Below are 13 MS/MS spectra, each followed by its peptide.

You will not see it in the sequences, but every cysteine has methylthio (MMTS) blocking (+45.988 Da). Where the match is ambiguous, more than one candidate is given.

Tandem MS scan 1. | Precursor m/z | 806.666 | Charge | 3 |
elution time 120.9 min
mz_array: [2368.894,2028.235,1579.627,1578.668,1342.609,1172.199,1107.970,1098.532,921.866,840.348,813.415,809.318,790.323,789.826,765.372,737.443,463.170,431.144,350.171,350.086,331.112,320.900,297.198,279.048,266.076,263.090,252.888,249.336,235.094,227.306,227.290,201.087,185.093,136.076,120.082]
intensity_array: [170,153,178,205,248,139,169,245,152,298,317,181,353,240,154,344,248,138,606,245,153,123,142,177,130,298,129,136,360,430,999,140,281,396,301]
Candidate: LCEALYTSCEDDMDHLQALR
Match confidence: 90%
PTMs: only the fixed ones
Neutral mass: 2416.976 Da
Assigned peaks:
- 136.076: imm Y
- 235.094: a2
- 263.090: b2
- 350.086: internal CEA
- 463.170: b4
- 737.443: y6
- 789.826: y13^2
- 790.323: y13^2 isotope
- 840.348: b7
- 921.866: y15^2
- 1098.532: y9
- 1342.609: y11

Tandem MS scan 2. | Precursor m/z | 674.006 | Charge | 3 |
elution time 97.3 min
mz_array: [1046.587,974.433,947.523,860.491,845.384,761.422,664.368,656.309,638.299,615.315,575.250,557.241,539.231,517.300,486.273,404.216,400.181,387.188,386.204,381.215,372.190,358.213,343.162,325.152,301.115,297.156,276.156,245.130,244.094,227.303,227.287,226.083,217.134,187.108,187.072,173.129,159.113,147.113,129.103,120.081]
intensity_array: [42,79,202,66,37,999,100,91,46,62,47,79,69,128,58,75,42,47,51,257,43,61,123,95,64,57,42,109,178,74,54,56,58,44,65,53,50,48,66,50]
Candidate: ENVMTVGGGEVSVPFLQEK
Match confidence: 99%
PTMs: none
Neutral mass: 2018.996 Da
Assigned peaks:
- 120.081: imm F
- 129.103: y1-H2O
- 147.113: y1
- 159.113: internal VS-CO
- 187.072: internal GE
- 187.108: internal VS
- 217.134: internal PF-CO
- 226.083: b2-H2O
- 244.094: b2
- 245.130: internal PF
- 276.156: y2
- 301.115: internal GGGE
- 325.152: b3-H2O
- 343.162: b3
- 358.213: internal PFL
- 381.215: y6^2
- 386.204: y3-H2O
- 387.188: y3-NH3
- 404.216: y3
- 486.273: internal PFLQ
- 517.300: y4
- 557.241: b5-H2O
- 575.250: b5
- 615.315: internal PFLQE
- 656.309: b6-H2O
- 664.368: y5
- 761.422: y6
- 845.384: b9
- 860.491: y7
- 947.523: y8
- 974.433: b10
- 1046.587: y9

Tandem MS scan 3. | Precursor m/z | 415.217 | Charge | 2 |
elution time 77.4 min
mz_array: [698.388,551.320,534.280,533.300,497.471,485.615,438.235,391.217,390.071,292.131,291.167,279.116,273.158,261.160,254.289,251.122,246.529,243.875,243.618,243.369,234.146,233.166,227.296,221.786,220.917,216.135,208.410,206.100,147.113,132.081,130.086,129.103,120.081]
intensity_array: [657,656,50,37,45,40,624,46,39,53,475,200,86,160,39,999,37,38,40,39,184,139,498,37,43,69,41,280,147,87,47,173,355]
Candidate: MFLFGSK
Match confidence: 99%
PTMs: none
Neutral mass: 828.419 Da
Assigned peaks:
- 120.081: imm F
- 129.103: y1-H2O
- 130.086: y1-NH3
- 147.113: y1
- 216.135: y2-H2O
- 233.166: internal FL-CO
- 234.146: y2
- 251.122: a2
- 261.160: internal FL
- 273.158: y3-H2O
- 279.116: b2
- 291.167: y3
- 292.131: internal FGS
- 438.235: y4
- 551.320: y5
- 698.388: y6

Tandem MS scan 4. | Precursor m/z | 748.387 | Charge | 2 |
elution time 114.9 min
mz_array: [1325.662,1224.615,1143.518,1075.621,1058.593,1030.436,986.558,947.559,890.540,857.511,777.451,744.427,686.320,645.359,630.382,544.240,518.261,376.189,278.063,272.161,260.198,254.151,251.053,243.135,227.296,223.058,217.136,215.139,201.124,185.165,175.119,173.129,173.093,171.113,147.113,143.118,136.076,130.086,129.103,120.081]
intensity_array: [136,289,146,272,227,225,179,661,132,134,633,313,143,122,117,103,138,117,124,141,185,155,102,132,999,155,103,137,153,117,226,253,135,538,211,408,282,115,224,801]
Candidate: VATCQGIFQEILK
Match confidence: 99%
PTMs: only the fixed ones
Neutral mass: 1494.759 Da
Assigned peaks:
- 120.081: imm F
- 129.103: y1-H2O
- 130.086: y1-NH3
- 143.118: a2
- 147.113: y1
- 171.113: b2
- 173.093: internal AT
- 215.139: internal EI-CO
- 223.058: internal TC-CO
- 243.135: internal EI
- 251.053: internal TC
- 254.151: b3-H2O
- 260.198: y2
- 272.161: b3
- 278.063: internal CQ
- 518.261: internal IFQE
- 630.382: y5
- 777.451: y6
- 890.540: y7
- 947.559: y8
- 1058.593: y9-NH3
- 1075.621: y9
- 1224.615: y10
- 1325.662: y11

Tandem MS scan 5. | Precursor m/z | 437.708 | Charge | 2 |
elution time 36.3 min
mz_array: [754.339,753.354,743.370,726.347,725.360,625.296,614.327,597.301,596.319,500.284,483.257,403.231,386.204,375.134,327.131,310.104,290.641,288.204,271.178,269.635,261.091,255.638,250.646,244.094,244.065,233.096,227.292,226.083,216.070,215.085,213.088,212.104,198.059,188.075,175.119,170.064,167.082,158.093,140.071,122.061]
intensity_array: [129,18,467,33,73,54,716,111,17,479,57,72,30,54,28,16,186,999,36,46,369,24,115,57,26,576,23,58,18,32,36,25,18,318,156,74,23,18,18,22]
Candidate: MENPDLR
Match confidence: 99%
PTMs: none
Neutral mass: 873.401 Da
Assigned peaks:
- 158.093: y1-NH3
- 175.119: y1
- 212.104: internal NP
- 213.088: internal PD
- 226.083: internal EN-H2O
- 233.096: a2
- 244.094: internal EN
- 250.646: y4^2
- 261.091: b2
- 271.178: y2-NH3
- 288.204: y2
- 327.131: internal NPD
- 375.134: b3
- 386.204: y3-NH3
- 403.231: y3
- 483.257: y4-NH3
- 500.284: y4
- 596.319: y5-H2O
- 597.301: y5-NH3
- 614.327: y5
- 725.360: y6-H2O
- 726.347: y6-NH3
- 743.370: y6

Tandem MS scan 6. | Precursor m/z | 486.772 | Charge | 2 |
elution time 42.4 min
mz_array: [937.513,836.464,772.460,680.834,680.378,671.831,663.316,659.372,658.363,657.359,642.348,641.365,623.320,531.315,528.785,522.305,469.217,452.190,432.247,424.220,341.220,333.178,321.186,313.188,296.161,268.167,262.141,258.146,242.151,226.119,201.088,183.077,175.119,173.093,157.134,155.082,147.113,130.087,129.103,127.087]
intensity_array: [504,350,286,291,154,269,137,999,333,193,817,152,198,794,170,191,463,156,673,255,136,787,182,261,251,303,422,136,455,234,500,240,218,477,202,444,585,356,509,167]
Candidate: EAIQVVADK
Match confidence: 99%
PTMs: none
Neutral mass: 971.529 Da
Assigned peaks:
- 129.103: y1-H2O
- 130.087: y1-NH3
- 147.113: y1
- 173.093: a2
- 183.077: b2-H2O
- 201.088: b2
- 242.151: internal IQ
- 262.141: y2
- 296.161: b3-H2O
- 313.188: internal AIQ
- 321.186: y6-H2O^2
- 333.178: y3
- 341.220: internal IQV
- 424.220: b4-H2O
- 432.247: y4
- 531.315: y5
- 641.365: y6-H2O
- 642.348: y6-NH3
- 659.372: y6
- 772.460: y7

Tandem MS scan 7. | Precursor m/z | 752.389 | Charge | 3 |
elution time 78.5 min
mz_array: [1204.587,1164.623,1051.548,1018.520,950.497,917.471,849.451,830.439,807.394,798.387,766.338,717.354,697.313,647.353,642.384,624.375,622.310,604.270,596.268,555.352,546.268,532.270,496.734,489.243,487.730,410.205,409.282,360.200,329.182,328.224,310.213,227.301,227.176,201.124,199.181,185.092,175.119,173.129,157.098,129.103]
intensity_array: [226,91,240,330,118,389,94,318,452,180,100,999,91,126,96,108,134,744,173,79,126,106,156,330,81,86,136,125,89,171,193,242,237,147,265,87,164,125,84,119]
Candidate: LLTVQSPPSQGETSLIDEANR
Match confidence: 99%
PTMs: none
Neutral mass: 2254.145 Da
Assigned peaks:
- 157.098: internal SP-CO
- 173.129: internal TV-CO
- 175.119: y1
- 185.092: internal SP
- 199.181: a2
- 201.124: internal TV
- 227.176: b2
- 310.213: b3-H2O
- 328.224: b3
- 329.182: internal TVQ
- 360.200: y3
- 409.282: b4-H2O
- 410.205: internal QSPP
- 489.243: y4
- 555.352: b5
- 596.268: internal PPSQGE
- 604.270: y5
- 624.375: b6-H2O
- 642.384: b6
- 717.354: y6
- 798.387: y15-H2O^2
- 807.394: y15^2
- 830.439: y7
- 917.471: y8
- 1018.520: y9
- 1204.587: y11

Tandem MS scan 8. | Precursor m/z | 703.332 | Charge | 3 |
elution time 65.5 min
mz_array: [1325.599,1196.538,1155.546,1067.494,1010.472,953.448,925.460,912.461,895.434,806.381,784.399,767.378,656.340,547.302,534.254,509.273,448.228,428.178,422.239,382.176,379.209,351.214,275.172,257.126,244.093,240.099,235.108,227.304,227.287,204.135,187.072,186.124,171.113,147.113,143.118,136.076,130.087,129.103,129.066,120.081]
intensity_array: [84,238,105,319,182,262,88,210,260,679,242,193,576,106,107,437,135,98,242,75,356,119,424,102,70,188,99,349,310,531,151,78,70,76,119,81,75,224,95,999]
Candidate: AVAHPASGDFGGEQQFSFAGK
Match confidence: 99%
PTMs: none
Neutral mass: 2106.974 Da
Assigned peaks:
- 120.081: imm F
- 129.066: internal AG
- 129.103: y1-H2O
- 130.087: y1-NH3
- 143.118: a2
- 147.113: y1
- 171.113: b2
- 186.124: y2-H2O
- 187.072: internal GE
- 204.135: y2
- 235.108: internal FS
- 244.093: internal GGE
- 257.126: internal QQ
- 275.172: y3
- 351.214: a4
- 379.209: b4
- 382.176: internal FSF
- 422.239: y4
- 428.178: internal PASGD
- 509.273: y5
- 534.254: b12^2
- 547.302: b6
- 656.340: y6
- 767.378: y7-NH3
- 784.399: y7
- 806.381: b9
- 895.434: y8-NH3
- 912.461: y8
- 925.460: a10
- 953.448: b10
- 1010.472: b11
- 1067.494: b12
- 1155.546: y11
- 1196.538: b13

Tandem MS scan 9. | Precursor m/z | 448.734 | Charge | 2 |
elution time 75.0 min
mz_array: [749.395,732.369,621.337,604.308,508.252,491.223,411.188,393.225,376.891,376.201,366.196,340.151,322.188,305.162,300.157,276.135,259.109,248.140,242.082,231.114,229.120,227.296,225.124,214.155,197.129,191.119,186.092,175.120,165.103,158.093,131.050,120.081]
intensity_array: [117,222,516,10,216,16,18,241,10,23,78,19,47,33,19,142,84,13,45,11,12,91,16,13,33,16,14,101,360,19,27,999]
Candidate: FQLDAFR
Match confidence: 99%
PTMs: none
Neutral mass: 895.453 Da
Assigned peaks:
- 120.081: imm F
- 158.093: y1-NH3
- 175.120: y1
- 229.120: internal LD
- 248.140: a2
- 259.109: b2-NH3
- 276.135: b2
- 300.157: internal LDA
- 305.162: y2-NH3
- 322.188: y2
- 366.196: y6-H2O^2
- 376.201: y3-NH3
- 393.225: y3
- 491.223: y4-NH3
- 508.252: y4
- 604.308: y5-NH3
- 621.337: y5
- 732.369: y6-NH3
- 749.395: y6

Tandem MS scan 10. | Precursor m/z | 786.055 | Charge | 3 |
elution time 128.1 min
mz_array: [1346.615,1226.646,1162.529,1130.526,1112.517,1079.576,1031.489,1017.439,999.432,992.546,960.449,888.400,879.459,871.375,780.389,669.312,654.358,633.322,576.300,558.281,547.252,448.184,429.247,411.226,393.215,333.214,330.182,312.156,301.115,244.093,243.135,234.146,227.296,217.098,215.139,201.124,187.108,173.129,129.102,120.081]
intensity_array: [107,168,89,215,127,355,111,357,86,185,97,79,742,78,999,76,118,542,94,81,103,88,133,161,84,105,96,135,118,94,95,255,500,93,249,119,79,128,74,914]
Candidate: ELSVEESDQLFSIVFGNEVSK
Match confidence: 99%
PTMs: none
Neutral mass: 2355.143 Da
Assigned peaks:
- 120.081: imm F
- 129.102: y1-H2O
- 173.129: internal LS-CO
- 187.108: internal SV
- 201.124: internal LS
- 215.139: a2
- 234.146: y2
- 243.135: b2
- 244.093: internal DQ
- 301.115: internal GNE
- 312.156: b3-H2O
- 333.214: y3
- 411.226: b4-H2O
- 448.184: internal FGNE
- 558.281: b5
- 576.300: y5
- 633.322: y6
- 669.312: b6-H2O
- 780.389: y7
- 871.375: b8-H2O
- 879.459: y8
- 992.546: y9
- 999.432: b9-H2O
- 1017.439: b9
- 1079.576: y10
- 1112.517: b10-H2O
- 1130.526: b10
- 1226.646: y11
- 1346.615: b12-H2O

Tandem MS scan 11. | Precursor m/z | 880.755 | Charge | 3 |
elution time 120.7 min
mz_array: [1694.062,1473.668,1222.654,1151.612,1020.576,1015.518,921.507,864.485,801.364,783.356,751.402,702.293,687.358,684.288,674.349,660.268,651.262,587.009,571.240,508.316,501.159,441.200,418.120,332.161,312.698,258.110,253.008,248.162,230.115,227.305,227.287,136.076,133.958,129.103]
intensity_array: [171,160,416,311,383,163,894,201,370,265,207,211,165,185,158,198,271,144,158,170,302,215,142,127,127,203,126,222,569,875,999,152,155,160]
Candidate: QETVEDVPCGNTVAMVGLDQFITK
Match confidence: 90%
PTMs: only the fixed ones
Neutral mass: 2639.243 Da
Assigned peaks:
- 129.103: y1-H2O
- 230.115: a2
- 248.162: y2
- 258.110: b2
- 418.120: internal PCGN
- 441.200: b4-NH3
- 508.316: y4
- 684.288: b6-H2O
- 702.293: b6
- 751.402: y6
- 783.356: b7-H2O
- 801.364: b7
- 864.485: y7
- 921.507: y8
- 1020.576: y9
- 1151.612: y10
- 1222.654: y11

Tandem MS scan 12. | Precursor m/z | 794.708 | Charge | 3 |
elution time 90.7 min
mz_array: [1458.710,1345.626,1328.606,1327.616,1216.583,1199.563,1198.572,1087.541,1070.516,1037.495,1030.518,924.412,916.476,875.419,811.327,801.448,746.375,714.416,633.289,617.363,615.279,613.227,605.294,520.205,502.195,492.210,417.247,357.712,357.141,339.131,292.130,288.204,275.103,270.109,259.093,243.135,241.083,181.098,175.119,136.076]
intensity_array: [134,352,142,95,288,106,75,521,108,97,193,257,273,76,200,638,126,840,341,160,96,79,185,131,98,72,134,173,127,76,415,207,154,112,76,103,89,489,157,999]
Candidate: YQPDGSYLIEEGNDSPSLELR
Match confidence: 99%
PTMs: none
Neutral mass: 2381.102 Da
Assigned peaks:
- 136.076: imm Y
- 175.119: y1
- 241.083: internal EE-H2O
- 243.135: internal IE
- 259.093: internal EE
- 270.109: internal PDG
- 275.103: b2-NH3
- 288.204: y2
- 292.130: b2
- 357.141: internal PDGS
- 357.712: y6^2
- 417.247: y3
- 520.205: internal PDGSY
- 617.363: y5
- 633.289: internal PDGSYL
- 714.416: y6
- 801.448: y7
- 811.327: b7
- 916.476: y8
- 924.412: b8
- 1030.518: y9
- 1037.495: b9
- 1070.516: y10-NH3
- 1087.541: y10
- 1198.572: y11-H2O
- 1199.563: y11-NH3
- 1216.583: y11
- 1327.616: y12-H2O
- 1328.606: y12-NH3
- 1345.626: y12
- 1458.710: y13

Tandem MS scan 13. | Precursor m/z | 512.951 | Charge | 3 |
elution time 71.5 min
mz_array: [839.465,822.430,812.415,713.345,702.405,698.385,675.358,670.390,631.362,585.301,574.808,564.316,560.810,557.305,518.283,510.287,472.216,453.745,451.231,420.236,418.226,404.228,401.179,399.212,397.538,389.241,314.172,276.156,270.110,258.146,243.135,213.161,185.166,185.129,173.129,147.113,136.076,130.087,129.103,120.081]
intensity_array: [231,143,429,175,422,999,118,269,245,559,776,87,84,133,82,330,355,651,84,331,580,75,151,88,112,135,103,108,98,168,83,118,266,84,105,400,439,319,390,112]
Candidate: REDAILHALELEK
Match confidence: 99%
PTMs: none
Neutral mass: 1535.831 Da
Assigned peaks:
- 129.103: y1-H2O
- 130.087: y1-NH3
- 147.113: y1
- 185.129: internal AI
- 243.135: internal LE
- 258.146: y2-H2O
- 276.156: y2
- 314.172: internal ALE
- 389.241: y3
- 401.179: b3
- 418.226: b7^2
- 420.236: y7^2
- 451.231: internal HALE
- 453.745: b8^2
- 472.216: b4
- 510.287: b9^2
- 518.283: y4
- 557.305: a5
- 574.808: b10^2
- 585.301: b5
- 631.362: y5
- 670.390: a6
- 698.385: b6
- 702.405: y6
- 822.430: y7-NH3
- 839.465: y7

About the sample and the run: Origin (species): Arabidopsis thaliana. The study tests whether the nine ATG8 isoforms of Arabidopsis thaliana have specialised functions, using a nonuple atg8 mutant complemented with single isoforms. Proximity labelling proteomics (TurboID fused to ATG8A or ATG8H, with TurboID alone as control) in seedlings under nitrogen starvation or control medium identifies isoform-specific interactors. The sample: strain: Col-0; material: seedlings, 7-day-old; extract: streptavidin pull-down of biotinylated proteins, on-bead trypsin digest. Enzyme: trypsin. Spectra were recorded on Orbitrap Exploris 480 using HCD fragmentation.